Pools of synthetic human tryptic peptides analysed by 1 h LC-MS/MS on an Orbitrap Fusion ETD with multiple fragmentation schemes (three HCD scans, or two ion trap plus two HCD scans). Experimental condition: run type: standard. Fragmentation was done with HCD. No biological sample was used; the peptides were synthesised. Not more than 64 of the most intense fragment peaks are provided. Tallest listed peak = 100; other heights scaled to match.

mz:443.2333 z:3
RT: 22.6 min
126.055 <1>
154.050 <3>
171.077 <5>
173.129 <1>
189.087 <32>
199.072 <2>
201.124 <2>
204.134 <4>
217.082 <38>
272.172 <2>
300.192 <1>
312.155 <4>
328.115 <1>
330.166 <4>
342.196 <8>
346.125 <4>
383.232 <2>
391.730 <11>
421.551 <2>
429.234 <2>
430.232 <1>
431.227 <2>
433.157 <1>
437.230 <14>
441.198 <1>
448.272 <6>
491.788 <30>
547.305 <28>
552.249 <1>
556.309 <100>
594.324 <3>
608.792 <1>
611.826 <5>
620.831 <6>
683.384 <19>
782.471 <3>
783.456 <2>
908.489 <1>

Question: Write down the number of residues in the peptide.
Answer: Residue count: 12.

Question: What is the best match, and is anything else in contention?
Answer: SEESIVPRPEGK - near certain

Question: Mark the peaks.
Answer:
y10^2 556.309
b2 217.082
a2 189.087
y9^2 491.788
y10-18^2 547.305
y6 683.384
p-18^3 437.230
y7^2 391.730
y6^2 342.196
y8^2 448.272
y11^2 620.831
y11-18^2 611.826
int. ESI 330.166
y2 204.134
b3 346.125
int. ESI-18 312.155
int. ESIV 429.234
int. SI 201.124
b2-18 199.072
b3-18 328.115
b4 433.157
y4 430.232
int. SIV 300.192
int. SI-28 173.129

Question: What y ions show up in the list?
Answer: y2, y4, y6, y7, y8, y9, y10 and y11.

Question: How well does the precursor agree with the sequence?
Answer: theoretical_mz=443.2333; error=+0.1 ppm.

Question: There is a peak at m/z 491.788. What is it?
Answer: m/z 491.788 is assigned as y9^2, that is, the last 9 residues (SIVPRPEGK), charge 2+.